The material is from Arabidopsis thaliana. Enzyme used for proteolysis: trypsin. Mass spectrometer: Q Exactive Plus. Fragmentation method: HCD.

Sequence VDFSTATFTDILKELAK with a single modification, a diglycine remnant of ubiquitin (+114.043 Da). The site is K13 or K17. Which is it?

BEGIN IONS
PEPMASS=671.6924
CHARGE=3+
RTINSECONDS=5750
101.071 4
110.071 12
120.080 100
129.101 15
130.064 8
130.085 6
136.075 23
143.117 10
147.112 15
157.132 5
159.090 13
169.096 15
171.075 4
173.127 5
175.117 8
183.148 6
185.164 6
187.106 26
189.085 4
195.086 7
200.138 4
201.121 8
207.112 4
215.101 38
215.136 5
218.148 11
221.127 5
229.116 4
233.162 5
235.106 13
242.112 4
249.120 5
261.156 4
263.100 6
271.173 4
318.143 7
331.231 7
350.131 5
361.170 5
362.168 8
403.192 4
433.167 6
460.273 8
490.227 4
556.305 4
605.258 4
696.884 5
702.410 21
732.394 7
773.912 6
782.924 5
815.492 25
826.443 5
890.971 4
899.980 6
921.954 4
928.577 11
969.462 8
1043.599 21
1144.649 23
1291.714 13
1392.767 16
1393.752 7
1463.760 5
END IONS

The site turns out to be K13: VDFSTATFTDILK(gg)ELAK. Ion(s) y1 at 147.112, y2 at 218.148 and y4 at 460.273: match for K13, no match for K17.

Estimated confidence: 99%
Marked peaks:
120.080 → F immonium
129.101 → y1-H2O
130.085 → y1-NH3
147.112 → y1
171.075 → ST-H2O internal
187.106 → a2
189.085 → ST internal
200.138 → y2-H2O
201.121 → y2-NH3
207.112 → FS-CO internal
215.101 → b2
218.148 → y2
221.127 → TF-CO internal
229.116 → DI internal
235.106 → FS internal
249.120 → TF internal
263.100 → DF internal
331.231 → y3
350.131 → DFS internal
361.170 → STAT internal
362.168 → b3
460.273 → y4
556.305 → K(gg)ELA internal
696.884 → y11^2
702.410 → y5
782.924 → y13^2
815.492 → y6
826.443 → y14^2
890.971 → y15-H2O^2
899.980 → y15^2
928.577 → y7
1043.599 → y8
1144.649 → y9
1291.714 → y10
1392.767 → y11